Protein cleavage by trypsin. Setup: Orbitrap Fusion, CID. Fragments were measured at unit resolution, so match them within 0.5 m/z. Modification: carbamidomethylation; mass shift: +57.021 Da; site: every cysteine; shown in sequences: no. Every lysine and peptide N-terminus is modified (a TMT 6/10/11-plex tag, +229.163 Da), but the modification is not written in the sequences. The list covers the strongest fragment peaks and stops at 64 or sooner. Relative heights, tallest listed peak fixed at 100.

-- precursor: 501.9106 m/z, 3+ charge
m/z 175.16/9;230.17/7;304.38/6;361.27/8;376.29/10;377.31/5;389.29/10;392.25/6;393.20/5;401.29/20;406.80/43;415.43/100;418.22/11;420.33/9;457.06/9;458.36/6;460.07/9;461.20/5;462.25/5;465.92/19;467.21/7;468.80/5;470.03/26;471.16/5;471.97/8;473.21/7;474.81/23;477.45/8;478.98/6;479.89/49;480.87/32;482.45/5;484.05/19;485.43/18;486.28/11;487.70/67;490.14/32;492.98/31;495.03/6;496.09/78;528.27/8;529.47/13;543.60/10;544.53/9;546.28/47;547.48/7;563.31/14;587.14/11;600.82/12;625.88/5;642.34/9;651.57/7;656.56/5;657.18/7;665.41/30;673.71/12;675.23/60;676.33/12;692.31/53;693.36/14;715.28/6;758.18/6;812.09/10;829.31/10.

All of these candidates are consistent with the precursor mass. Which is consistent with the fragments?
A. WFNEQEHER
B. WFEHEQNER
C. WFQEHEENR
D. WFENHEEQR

Best fit: B
Count the b and y ions that match: 7 for A, 17 for B, 10 for C and 10 for D.

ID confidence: high, 99%
Peak labels: {"y1": 175.16, "y6++": 406.80, "b4++": 415.43, "y3": 418.22, "b5++": 479.89, "p-H2O+++": 496.09, "b6++": 543.60, "y4": 546.28, "b2": 563.31, "b7++": 600.82, "b8++": 665.41, "y5": 675.23, "y5 isotope": 676.33, "b3": 692.31, "b3 isotope": 693.36, "b4": 829.31}